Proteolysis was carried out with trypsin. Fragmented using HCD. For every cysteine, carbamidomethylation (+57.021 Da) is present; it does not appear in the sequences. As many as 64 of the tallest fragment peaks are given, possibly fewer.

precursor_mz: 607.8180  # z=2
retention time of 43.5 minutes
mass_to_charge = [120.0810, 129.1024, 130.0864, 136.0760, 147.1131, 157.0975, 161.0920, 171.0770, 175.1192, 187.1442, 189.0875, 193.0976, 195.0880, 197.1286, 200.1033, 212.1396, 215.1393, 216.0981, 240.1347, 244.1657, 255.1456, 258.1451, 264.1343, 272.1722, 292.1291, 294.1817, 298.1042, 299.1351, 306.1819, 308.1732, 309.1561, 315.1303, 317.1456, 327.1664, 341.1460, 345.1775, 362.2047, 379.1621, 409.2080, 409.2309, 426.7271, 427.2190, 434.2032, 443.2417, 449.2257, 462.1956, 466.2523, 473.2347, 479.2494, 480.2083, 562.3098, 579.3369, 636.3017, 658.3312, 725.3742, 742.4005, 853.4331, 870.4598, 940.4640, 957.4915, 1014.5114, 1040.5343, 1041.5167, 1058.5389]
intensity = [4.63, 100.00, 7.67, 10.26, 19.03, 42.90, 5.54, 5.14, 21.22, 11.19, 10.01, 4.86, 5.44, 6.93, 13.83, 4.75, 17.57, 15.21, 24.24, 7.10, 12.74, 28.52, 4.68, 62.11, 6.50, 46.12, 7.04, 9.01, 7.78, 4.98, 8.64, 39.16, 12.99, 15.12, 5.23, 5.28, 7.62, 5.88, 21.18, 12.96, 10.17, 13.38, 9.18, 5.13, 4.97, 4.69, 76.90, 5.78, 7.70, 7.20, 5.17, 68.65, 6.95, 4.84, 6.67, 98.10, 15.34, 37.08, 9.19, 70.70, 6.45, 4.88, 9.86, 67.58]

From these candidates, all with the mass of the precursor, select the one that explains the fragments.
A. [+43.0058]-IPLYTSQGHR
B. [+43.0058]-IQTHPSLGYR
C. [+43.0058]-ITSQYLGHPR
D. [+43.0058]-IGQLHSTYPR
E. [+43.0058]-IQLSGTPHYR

[+43.0058]-ITSQYLGHPR, candidate C. Matched b and y ions: 4 for A, 4 for B, 15 for C, 5 for D and 5 for E.

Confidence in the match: near certain, 99%
Fragment annotation: 175.1192: y1+, 272.1722: y2+, 409.2309: y3+, 466.2523: y4+, 579.3369: y5+, 742.4005: y6+, 870.4598: y7+, 957.4915: y8+, 479.2494: y8++, 1058.5389: y9+, 157.0975: b1+, 258.1451: b2+, 345.1775: b3+, 473.2347: b4+, 636.3017: b5+, 255.1456: y2-NH3+, 449.2257: y4-NH3+, 562.3098: y5-NH3+, 725.3742: y6-NH3+, 853.4331: y7-NH3+, 427.2190: y7-NH3++, 940.4640: y8-NH3+, 1041.5167: y9-NH3+, 240.1347: b2-H2O+, 327.1664: b3-H2O+, 129.1024: a1+, 161.0920: int TS-CO, 171.0770: int TS-H2O, 189.0875: int TS, 195.0880: int GH, 216.0981: int SQ, 264.1343: int QY-CO, 292.1291: int QY, 299.1351: int TSQ-H2O, 308.1732: int LGH, 317.1456: int TSQ, 379.1621: int SQY, 480.2083: int TSQY, 136.0760: immonium Y